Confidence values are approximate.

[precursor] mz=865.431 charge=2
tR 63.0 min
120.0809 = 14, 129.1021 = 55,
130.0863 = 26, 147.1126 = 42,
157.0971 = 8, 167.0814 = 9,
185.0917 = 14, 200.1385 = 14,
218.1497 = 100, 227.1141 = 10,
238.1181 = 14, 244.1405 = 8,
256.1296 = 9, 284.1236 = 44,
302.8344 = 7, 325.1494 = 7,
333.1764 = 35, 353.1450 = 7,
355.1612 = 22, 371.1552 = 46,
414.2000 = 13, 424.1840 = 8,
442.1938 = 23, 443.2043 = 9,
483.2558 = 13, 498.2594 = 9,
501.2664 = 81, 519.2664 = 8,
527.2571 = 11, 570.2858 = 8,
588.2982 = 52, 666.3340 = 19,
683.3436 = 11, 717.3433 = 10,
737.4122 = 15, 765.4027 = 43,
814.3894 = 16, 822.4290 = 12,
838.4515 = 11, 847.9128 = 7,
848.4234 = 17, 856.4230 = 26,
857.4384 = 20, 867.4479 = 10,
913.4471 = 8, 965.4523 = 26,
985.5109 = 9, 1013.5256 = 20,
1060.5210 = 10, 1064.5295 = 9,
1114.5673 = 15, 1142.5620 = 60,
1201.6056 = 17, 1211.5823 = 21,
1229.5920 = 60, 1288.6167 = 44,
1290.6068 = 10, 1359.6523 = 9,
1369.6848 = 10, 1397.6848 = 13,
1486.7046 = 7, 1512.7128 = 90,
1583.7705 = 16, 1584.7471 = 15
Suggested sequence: SRGFAFVTFESPADAK
ID confidence: 99%
Modifications: none
Molecular formula: C79H116N20O24
Matched intensity: 77%
Bond coverage: 10 of 15
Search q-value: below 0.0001
Neutral mass: 1728.847 Da
Order not fixed by the main ion series: S1-R2, G3-A5, T8-F9, P12-A13
Assigned peaks: 120.08 -> immonium F | 129.10 -> y1-H2O | 130.09 -> y1-NH3 | 147.11 -> y1 | 157.10 -> SP-CO internal | 167.08 -> SP-H2O internal | 185.09 -> SP internal | 200.14 -> y2-H2O | 218.15 -> y2 | 227.11 -> b2-NH3 | 238.12 -> SPA-H2O internal | 244.14 -> b2 | 256.13 -> SPA internal | 284.12 -> PAD internal | 333.18 -> y3 | 355.16 -> PADA internal | 371.16 -> SPAD internal | 483.26 -> y5-H2O | 498.26 -> b9-H2O^2 | 501.27 -> y5 | 519.27 -> b5 | 570.29 -> y6-H2O | 588.30 -> y6 | 666.33 -> b6 | 717.34 -> y7 | 737.41 -> a7 | 765.40 -> b7 | 856.42 -> precursor-H2O^2 | 965.45 -> y9 | 1013.53 -> b9 | 1064.53 -> y10 | 1114.57 -> a10 | 1142.56 -> b10 | 1201.61 -> a11 | 1211.58 -> y11 | 1229.59 -> b11 | 1369.68 -> a13 | 1397.68 -> b13 | 1512.71 -> b14

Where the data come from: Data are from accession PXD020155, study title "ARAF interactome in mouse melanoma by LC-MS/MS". Species sampled: Mus musculus. The proteins were cleaved with trypsin. Run on Q Exactive HF-X, fragmented with HCD.